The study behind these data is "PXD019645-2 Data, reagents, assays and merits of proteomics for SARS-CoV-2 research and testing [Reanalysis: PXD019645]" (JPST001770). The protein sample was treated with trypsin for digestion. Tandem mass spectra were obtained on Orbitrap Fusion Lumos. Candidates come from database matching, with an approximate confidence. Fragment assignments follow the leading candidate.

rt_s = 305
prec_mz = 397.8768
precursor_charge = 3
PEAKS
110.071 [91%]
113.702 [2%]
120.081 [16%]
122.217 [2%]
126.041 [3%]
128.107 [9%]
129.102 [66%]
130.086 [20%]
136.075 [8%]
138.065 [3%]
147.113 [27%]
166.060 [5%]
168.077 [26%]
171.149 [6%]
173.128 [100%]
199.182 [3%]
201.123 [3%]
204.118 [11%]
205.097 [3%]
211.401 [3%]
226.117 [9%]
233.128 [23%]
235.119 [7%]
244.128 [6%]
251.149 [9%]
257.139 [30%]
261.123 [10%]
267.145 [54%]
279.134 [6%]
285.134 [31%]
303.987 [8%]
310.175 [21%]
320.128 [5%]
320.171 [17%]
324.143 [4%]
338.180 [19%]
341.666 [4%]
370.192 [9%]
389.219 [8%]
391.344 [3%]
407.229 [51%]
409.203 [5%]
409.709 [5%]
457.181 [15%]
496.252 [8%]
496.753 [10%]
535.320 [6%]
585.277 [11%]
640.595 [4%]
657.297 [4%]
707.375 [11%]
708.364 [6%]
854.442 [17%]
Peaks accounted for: {"y1+": 147.113, "y2+": 310.175, "y3+": 407.229, "y3++": 204.118, "y4+": 535.320, "y6+": 707.375, "y7+": 854.442, "y8++": 496.252, "b2+": 201.123, "b3+": 338.180, "b6+": 657.297, "y1-H2O+": 129.102, "y1-NH3+": 130.086, "y3-H2O+": 389.219, "b3-H2O+": 320.171, "a2+": 173.128, "FG internal": 205.097, "PY-CO internal": 233.128, "DK internal": 244.128, "IH internal": 251.149, "HF-CO internal": 257.139, "PY internal": 261.123, "HF internal": 285.134, "HFGD internal": 457.181, "immonium H": 110.071, "immonium F": 120.081, "immonium Y": 136.075, "y8++ isotope": 496.753}
Leading candidate: SIHFGDKPYK (confidence 99%)
Modified residues: none
Elemental formula: C56H82N14O15
Calculated monoisotopic mass: 1190.6084 Da
Share of listed intensity explained: 76%
Bonds covered: 7 of 9
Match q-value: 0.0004
Neutral mass: 1190.609 Da